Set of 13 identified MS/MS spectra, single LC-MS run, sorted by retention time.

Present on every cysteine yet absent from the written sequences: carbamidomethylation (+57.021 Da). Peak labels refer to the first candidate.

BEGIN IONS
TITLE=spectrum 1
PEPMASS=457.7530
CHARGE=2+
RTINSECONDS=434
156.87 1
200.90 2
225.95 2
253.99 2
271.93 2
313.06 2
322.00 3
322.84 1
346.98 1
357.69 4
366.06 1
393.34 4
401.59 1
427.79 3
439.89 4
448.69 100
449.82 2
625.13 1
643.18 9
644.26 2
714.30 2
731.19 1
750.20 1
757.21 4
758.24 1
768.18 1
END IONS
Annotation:
y6^2 322.00
y3 346.98
y7^2 357.69
y8^2 393.34
parent-H2O^2 448.69
y6 643.18
y6+i 644.26
y7 714.30
Putative peptide: EAAPAKAEK
Certainty: 0.99
Other candidates: nothing close

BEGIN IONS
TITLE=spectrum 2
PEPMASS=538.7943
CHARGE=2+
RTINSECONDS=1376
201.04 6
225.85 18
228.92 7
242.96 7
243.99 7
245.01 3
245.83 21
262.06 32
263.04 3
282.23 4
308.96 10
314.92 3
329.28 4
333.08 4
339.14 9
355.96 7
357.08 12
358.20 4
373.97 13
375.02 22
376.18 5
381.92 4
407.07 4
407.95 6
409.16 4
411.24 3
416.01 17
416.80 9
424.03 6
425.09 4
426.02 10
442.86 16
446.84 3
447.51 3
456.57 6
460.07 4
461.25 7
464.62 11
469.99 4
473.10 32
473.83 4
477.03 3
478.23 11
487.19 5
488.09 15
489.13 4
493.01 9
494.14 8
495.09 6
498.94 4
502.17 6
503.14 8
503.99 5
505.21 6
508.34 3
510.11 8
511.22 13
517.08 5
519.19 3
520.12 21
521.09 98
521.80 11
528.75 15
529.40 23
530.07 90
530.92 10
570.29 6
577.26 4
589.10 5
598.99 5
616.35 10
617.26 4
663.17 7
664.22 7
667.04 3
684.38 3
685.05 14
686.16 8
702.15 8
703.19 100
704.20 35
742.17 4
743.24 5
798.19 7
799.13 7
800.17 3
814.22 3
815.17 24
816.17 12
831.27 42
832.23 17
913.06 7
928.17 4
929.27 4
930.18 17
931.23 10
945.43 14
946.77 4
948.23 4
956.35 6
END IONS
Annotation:
b2-NH3 228.92
b2 245.83
y2 262.06
b3-H2O 355.96
y3-H2O or b3-NH3 357.08
b3 373.97
y3 375.02
y3+i 376.18
y7^2 416.01
y8^2 473.10
y4 488.09
y4+i 489.13
parent-H2O^2 530.07
b5 589.10
b6 702.15
y6 703.19
y6+i 704.20
b7-NH3 798.19
y7-NH3 814.22
b7 815.17
b7+i 816.17
y7 831.27
y7+i 832.23
b8 930.18
b8+i 931.23
y8 945.43
Putative peptide: MNKSQLIDK
Certainty: 0.99
Other candidates: nothing close

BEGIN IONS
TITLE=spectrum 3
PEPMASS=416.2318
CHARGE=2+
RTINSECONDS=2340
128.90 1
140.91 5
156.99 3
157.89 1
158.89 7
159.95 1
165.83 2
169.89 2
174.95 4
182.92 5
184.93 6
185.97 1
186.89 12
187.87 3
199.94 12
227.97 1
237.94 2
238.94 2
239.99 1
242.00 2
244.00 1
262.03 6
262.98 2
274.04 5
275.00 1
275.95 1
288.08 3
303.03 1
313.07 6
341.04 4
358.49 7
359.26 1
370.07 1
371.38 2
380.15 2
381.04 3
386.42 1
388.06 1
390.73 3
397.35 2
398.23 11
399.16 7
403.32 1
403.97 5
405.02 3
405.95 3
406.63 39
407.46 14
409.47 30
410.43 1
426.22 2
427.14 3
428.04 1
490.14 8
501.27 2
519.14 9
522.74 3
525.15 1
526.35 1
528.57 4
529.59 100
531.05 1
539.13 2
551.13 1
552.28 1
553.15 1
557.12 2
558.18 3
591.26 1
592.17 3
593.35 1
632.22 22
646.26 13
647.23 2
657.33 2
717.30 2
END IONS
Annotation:
y1-H2O 156.99
y1 174.95
b2-NH3 182.92
b2 199.94
y2 274.04
b3 313.07
b4 427.14
y4 519.14
b5 558.18
y5 632.22
Putative peptide: AQLNMVR
Certainty: 0.99
Other candidates: nothing close

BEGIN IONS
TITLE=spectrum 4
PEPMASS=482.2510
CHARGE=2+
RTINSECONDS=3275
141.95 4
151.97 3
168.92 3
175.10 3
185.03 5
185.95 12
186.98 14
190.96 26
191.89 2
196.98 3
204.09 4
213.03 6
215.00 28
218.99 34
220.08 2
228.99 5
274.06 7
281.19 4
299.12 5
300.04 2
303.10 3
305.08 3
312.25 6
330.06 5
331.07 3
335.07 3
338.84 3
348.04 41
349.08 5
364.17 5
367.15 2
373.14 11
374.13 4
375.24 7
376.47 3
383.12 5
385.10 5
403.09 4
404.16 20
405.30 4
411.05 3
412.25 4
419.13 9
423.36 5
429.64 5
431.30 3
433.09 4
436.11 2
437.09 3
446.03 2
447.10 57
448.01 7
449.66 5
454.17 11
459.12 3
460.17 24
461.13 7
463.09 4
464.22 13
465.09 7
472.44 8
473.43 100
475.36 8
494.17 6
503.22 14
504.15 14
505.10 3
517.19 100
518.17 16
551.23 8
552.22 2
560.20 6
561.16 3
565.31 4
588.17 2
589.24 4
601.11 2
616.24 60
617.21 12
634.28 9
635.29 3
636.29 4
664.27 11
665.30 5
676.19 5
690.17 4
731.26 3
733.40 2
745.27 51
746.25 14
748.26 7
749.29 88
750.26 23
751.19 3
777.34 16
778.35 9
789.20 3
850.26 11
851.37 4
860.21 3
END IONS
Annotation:
y1 175.10
a2 190.96
b2 218.99
y2 274.06
b3-H2O 330.06
b3 348.04
y7^2 373.14
y3-H2O 385.10
y3 403.09
a4 419.13
b4 447.10
b4+i 448.01
y4 460.17
y4+i 461.13
parent-H2O^2 473.43
b5 504.15
b5+i 505.10
y5 517.19
y5+i 518.17
y6 616.24
y6+i 617.21
b7 690.17
y7 745.27
y7+i 746.25
b8 789.20
Putative peptide: AFEVGGEVR
Certainty: 0.99
Other candidates: nothing close

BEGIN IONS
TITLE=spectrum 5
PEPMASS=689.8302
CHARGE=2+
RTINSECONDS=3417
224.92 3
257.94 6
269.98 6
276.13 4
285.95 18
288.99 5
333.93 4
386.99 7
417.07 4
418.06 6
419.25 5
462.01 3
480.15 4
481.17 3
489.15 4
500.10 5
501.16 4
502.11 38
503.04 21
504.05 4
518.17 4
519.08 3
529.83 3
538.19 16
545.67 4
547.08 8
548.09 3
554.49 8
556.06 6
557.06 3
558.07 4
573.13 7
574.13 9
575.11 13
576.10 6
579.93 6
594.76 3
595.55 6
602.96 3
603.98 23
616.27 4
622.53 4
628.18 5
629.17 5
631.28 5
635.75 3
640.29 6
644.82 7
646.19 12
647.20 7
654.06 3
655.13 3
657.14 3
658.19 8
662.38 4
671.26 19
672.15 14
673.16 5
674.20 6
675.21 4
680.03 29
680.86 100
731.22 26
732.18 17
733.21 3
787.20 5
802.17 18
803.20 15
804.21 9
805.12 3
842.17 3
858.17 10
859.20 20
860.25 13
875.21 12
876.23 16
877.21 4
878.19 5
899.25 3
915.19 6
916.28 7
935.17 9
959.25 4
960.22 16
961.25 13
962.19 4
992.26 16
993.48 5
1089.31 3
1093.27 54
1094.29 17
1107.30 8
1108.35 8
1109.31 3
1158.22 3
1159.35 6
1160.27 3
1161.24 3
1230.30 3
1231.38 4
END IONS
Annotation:
a2 257.94
b2 285.95
b3 386.99
y11-H2O^2 538.19
b6 558.07
parent-H2O^2 680.86
b8 802.17
y8 878.19
y9 935.17
y10 992.26
y11 1093.27
y11+i 1094.29
Putative peptide: VWTGGGDEETLSK
Certainty: 0.98
Other candidates: nothing close

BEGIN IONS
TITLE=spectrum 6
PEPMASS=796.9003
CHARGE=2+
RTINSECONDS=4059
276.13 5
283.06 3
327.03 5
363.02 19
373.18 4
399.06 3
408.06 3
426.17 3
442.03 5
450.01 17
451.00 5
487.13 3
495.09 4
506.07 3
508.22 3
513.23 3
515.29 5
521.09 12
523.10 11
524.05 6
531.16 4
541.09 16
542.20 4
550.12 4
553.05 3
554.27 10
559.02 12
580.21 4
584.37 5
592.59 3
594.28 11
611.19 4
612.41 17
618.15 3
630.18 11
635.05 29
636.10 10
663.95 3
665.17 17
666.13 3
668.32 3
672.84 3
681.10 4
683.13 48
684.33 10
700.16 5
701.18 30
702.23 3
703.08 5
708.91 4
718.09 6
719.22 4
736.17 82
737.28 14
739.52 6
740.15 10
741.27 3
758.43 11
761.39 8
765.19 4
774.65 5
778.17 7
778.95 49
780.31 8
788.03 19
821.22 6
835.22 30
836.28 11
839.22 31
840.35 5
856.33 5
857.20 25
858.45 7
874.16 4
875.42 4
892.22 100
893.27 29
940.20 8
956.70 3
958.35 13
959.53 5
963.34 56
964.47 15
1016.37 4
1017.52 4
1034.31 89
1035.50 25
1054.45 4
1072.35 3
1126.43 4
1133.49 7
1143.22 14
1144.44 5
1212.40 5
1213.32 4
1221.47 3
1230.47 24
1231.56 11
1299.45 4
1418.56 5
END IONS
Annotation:
y3 363.02
b5-H2O 442.03
y4 450.01
y4+i 451.00
y5 521.09
a6 531.16
b6-H2O 541.09
b6-H2O+i 542.20
b6 559.02
y6-NH3 618.15
b7 630.18
y6 635.05
y6+i 636.10
b8-H2O 683.13
b8-H2O+i 684.33
b8 701.18
b8+i 702.23
y7 736.17
y7+i 737.28
b9-H2O 740.15
b9-H2O+i 741.27
parent-H2O^2 788.03
y8 835.22
y8+i 836.28
b10-H2O 839.22
b10-H2O+i 840.35
b10 857.20
y9-H2O 874.16
y9 892.22
y9+i 893.27
b11-H2O 940.20
b11 958.35
b11+i 959.53
y10 963.34
y10+i 964.47
y11-H2O 1016.37
y11 1034.31
y11+i 1035.50
b12 1072.35
b13-NH3 1126.43
y12 1133.49
b14-H2O 1212.40
b14 1230.47
b14+i 1231.56
b15-H2O 1299.45
b16 1418.56
Putative peptide: GTVDSVAAGVTNASSTR
Certainty: 0.99
Other candidates: nothing close

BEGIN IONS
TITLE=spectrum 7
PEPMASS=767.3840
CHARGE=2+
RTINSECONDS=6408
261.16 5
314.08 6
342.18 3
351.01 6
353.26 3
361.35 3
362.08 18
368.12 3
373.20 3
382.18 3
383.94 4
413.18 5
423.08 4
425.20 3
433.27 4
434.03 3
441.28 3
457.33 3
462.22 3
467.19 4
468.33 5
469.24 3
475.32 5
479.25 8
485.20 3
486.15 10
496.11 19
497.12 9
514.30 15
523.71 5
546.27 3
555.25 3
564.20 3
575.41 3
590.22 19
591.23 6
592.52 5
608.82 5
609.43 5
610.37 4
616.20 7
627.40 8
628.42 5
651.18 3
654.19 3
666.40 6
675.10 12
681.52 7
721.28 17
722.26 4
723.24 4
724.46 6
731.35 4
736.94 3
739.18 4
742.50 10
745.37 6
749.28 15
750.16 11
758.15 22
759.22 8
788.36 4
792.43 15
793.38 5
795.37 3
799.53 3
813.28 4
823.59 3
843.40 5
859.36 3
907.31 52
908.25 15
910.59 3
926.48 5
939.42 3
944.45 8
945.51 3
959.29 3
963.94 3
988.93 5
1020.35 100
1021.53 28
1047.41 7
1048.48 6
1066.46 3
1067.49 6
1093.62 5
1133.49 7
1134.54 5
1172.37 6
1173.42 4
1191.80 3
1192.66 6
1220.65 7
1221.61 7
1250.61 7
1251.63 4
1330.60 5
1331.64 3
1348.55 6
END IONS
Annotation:
y3 261.16
b3 314.08
y4 362.08
a4 373.20
y5-H2O 457.33
y5 475.32
a5 486.15
b5-H2O 496.11
b5 514.30
y6 590.22
y6+i 591.23
b6-H2O 609.43
b6 627.40
y13^2 675.10
y7 721.28
y7+i 722.26
b7 742.50
parent-H2O^2 758.15
y8 792.43
y8+i 793.38
b8-H2O 795.37
b8 813.28
y9 907.31
y9+i 908.25
b9-H2O 926.48
b9 944.45
b9+i 945.51
y10 1020.35
y10+i 1021.53
y11 1133.49
y11+i 1134.54
y12 1220.65
y13 1348.55
Putative peptide: GQQSIIDAMDITGGK
Certainty: 0.99
Other candidates: nothing close

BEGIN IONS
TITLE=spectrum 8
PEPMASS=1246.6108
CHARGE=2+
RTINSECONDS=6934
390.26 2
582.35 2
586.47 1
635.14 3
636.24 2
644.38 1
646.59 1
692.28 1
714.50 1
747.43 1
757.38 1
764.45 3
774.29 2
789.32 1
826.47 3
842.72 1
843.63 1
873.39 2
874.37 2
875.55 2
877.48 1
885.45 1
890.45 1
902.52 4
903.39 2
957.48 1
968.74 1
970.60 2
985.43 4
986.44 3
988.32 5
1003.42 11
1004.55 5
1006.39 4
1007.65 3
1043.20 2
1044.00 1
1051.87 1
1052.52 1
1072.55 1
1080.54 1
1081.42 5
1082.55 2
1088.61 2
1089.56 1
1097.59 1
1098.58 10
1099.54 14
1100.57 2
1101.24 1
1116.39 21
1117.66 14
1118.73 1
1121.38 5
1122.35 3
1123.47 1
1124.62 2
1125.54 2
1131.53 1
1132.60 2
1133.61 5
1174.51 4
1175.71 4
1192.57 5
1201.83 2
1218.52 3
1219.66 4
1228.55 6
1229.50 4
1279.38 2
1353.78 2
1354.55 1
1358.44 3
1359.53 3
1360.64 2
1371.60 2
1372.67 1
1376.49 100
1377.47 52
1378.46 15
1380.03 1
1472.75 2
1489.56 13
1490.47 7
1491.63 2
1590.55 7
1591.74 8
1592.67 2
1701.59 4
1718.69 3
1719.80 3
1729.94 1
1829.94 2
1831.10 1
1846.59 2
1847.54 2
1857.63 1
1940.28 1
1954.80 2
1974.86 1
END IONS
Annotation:
y5 635.14
y6 764.45
b6 774.29
a7 874.37
b7 902.52
b7+i 903.39
b8-H2O 985.43
y8-H2O 988.32
b8 1003.42
b8+i 1004.55
y8 1006.39
b9-H2O 1098.58
b9-NH3 1099.54
b9-NH3+i 1100.57
b9 1116.39
y9 1121.38
y9+i 1122.35
y19^2 1133.61
y10-H2O 1174.51
y10 1192.57
y12-H2O 1358.44
y12-NH3 1359.53
y12-NH3+i 1360.64
y12 1376.49
y12+i 1377.47
y13 1489.56
y13+i 1490.47
y14 1590.55
y14+i 1591.74
y15-NH3 1701.59
y15 1718.69
y15+i 1719.80
Putative peptide: ILYQQQQTLPSADELENMTNR
Certainty: 0.99
Other candidates: nothing close

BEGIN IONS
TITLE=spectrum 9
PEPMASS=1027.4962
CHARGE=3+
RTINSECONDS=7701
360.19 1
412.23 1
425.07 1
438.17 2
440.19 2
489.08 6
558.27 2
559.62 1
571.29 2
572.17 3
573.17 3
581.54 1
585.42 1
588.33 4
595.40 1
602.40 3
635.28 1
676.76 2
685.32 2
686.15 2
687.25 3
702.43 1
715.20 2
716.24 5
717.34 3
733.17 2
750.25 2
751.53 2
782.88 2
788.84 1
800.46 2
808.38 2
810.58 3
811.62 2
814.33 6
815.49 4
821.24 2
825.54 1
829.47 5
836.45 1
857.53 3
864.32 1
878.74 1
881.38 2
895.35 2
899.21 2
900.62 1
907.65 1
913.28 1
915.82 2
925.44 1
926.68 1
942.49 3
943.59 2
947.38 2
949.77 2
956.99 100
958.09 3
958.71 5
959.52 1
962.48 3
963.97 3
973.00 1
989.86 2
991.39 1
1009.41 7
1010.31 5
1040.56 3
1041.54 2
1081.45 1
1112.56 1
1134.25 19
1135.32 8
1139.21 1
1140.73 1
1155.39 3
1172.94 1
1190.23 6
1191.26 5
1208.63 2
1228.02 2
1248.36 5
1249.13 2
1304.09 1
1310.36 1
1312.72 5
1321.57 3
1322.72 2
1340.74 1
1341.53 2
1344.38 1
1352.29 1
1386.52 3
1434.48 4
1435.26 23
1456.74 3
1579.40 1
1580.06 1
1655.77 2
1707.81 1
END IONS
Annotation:
y7 810.58
y7+i 811.62
b7 814.33
b7+i 815.49
y25^3 956.99
y9 1040.56
y20^2 1134.25
y22^2 1248.36
y23^2 1312.72
Putative peptide: LVPFEDLPDEEVGSRELDDDTLASYQK
Certainty: 0.90
Other candidates: nothing close

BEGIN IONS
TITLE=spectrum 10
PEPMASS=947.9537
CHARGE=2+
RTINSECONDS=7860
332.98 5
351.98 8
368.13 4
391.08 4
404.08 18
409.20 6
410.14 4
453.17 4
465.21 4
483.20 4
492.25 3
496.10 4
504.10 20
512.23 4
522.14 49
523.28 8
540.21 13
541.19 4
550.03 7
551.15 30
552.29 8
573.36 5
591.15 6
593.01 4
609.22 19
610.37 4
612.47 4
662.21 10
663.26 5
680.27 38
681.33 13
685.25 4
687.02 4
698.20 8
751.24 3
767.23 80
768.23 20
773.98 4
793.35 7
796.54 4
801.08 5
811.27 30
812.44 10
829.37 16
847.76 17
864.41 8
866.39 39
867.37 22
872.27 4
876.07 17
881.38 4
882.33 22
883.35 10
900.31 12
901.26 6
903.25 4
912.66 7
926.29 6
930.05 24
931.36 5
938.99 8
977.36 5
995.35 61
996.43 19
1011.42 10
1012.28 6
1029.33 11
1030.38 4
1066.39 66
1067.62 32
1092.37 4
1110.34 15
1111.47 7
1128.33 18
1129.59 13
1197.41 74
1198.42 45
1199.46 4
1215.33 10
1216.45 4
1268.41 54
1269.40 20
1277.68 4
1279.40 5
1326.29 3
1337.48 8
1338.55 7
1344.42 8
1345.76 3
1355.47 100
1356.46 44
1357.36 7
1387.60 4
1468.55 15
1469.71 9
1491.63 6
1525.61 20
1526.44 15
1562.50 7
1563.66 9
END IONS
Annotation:
y3 332.98
b5-H2O 351.98
y4 404.08
b6-H2O 409.20
a7 512.23
b7-H2O 522.14
b7-H2O+i 523.28
b7 540.21
b7+i 541.19
y5 551.15
y5+i 552.29
b8-H2O 609.22
b8-H2O+i 610.37
y6-H2O 662.21
y6 680.27
y6+i 681.33
b9 698.20
y7 767.23
y7+i 768.23
b10-H2O 811.27
b10-H2O+i 812.44
b10 829.37
y17^2 847.76
y8 866.39
y8+i 867.37
a11 872.27
y18^2 876.07
b11-H2O 882.33
b11-H2O+i 883.35
b11 900.31
b11+i 901.26
parent-H2O^2 938.99
y9-H2O 977.36
y9 995.35
y9+i 996.43
b12-H2O 1011.42
b12-H2O+i 1012.28
b12 1029.33
b12+i 1030.38
y10 1066.39
b13-H2O 1110.34
b13-H2O+i 1111.47
b13 1128.33
y11 1197.41
y11+i 1198.42
b14 1215.33
b14+i 1216.45
y12 1268.41
y12+i 1269.40
y13-H2O 1337.48
b15 1344.42
y13 1355.47
y13+i 1356.46
y14 1468.55
y14+i 1469.71
b16 1491.63
y15 1525.61
y15+i 1526.44
b17 1562.50
Putative peptide: GSGPAGLSAMAEVSEFAGTR
Certainty: 0.99
Other candidates: nothing close

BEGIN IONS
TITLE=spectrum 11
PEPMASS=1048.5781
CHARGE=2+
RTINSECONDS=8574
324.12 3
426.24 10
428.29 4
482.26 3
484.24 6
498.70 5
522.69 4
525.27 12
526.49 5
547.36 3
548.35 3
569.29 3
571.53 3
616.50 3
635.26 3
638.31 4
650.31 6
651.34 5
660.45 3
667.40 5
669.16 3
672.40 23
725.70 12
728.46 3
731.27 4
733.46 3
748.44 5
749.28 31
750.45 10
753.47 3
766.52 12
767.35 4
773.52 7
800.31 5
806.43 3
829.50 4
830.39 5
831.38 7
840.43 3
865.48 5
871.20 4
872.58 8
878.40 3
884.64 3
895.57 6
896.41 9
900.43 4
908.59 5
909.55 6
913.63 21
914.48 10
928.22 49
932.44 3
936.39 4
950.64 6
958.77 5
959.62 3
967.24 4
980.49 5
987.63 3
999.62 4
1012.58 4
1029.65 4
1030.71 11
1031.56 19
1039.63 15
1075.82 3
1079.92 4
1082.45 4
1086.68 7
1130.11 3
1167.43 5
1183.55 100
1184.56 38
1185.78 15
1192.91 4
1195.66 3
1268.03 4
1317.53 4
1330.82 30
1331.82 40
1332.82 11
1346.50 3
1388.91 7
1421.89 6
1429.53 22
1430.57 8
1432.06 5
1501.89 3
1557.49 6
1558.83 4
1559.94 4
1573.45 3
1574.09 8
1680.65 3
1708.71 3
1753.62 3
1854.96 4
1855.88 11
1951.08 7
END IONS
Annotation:
y5 547.36
b6-NH3 650.31
y6 660.45
b6 667.40
b7-H2O 748.44
b7-NH3 749.28
b7-NH3+i 750.45
b7 766.52
b7+i 767.35
y7 773.52
y8 830.39
b8-H2O 895.57
b8-NH3 896.41
b8 913.63
b8+i 914.48
y18^2 928.22
y9 958.77
y9+i 959.62
y10-NH3 1012.58
y10 1029.65
parent-H2O^2 1039.63
y11 1086.68
y12 1183.55
y12+i 1184.56
y13 1330.82
y18 1854.96
y19-NH3 1951.08
Putative peptide: QIPAEQVFPGAQGLLEGLTK
Certainty: 0.99
Other candidates: nothing close

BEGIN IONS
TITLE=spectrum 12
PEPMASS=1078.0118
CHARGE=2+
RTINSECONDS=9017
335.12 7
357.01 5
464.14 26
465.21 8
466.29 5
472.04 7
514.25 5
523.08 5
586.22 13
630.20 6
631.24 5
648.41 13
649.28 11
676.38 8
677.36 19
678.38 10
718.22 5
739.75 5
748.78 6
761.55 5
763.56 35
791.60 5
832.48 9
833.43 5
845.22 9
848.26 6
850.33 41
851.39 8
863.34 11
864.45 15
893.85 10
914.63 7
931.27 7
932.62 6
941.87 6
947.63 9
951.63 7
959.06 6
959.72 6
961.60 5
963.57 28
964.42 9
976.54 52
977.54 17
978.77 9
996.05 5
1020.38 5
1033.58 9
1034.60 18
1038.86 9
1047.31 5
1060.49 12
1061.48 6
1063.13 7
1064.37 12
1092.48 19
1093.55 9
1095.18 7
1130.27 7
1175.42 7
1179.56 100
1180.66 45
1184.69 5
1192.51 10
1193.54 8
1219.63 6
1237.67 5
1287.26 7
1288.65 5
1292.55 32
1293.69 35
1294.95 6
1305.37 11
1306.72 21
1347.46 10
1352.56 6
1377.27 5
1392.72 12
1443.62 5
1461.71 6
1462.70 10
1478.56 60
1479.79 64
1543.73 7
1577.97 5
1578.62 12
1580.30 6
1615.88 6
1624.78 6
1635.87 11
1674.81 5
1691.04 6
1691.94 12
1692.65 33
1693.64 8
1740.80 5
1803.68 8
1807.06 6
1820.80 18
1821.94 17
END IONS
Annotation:
y3 335.12
y4 464.14
y4+i 465.21
y6 648.41
b6 677.36
b6+i 678.38
y7 763.56
y8-H2O 832.48
b7-H2O 845.22
y8 850.33
y8+i 851.39
b7 863.34
y9 963.57
y9+i 964.42
b8 976.54
b8+i 977.54
y10 1092.48
y10+i 1093.55
y11 1179.56
y11+i 1180.66
b10 1192.51
b10+i 1193.54
y12 1292.55
b11 1305.37
b12 1392.72
y13-NH3 1461.71
y13 1478.56
y14 1577.97
b14 1578.62
b15 1691.94
b16 1820.80
b16+i 1821.94
Putative peptide: DFEEGVWLSELSDAIETSK
Certainty: 0.99
Other candidates: nothing close

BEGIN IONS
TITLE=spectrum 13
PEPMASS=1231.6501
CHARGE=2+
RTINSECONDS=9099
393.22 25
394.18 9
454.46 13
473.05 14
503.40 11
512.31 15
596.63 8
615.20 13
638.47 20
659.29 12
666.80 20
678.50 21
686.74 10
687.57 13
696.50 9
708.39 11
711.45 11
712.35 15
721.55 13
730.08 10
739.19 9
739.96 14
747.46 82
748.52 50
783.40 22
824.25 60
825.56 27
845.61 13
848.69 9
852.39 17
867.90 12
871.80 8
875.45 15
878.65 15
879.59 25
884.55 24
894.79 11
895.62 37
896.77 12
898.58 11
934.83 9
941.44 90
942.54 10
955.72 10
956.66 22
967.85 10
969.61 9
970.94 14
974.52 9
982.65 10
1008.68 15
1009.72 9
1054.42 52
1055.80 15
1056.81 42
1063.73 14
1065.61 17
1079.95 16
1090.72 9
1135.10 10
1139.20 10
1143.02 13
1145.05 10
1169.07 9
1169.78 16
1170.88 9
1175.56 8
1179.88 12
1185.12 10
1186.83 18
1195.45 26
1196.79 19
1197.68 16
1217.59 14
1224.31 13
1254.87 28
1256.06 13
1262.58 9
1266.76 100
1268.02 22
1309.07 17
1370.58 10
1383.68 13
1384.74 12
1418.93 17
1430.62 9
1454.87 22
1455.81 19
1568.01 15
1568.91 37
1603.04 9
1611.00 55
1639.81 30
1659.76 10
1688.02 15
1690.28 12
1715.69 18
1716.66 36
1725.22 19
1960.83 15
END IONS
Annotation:
y5 503.40
b7 711.45
y7 747.46
y7+i 748.52
b8 824.25
y8 884.55
b9 895.62
b9+i 896.77
y9 941.44
y9+i 942.54
b10 1008.68
b10+i 1009.72
y10 1054.42
y12 1254.87
y12+i 1256.06
y13 1383.68
y13+i 1384.74
y14 1454.87
y14+i 1455.81
y15 1568.01
Putative peptide: [-17.0265]-QALADDNLALAESLLGHPFAISGR
Certainty: 0.90
Other candidates: nothing close

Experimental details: The origin of the sample is Escherichia coli. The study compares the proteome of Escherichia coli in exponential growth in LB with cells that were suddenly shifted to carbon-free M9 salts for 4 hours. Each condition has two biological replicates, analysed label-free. The sample: material: cells. Protein cleavage by trypsin. The spectra come from LTQ Orbitrap Elite, and fragmentation was by CID. Low-resolution MS/MS; allow 0.5 m/z on fragment masses.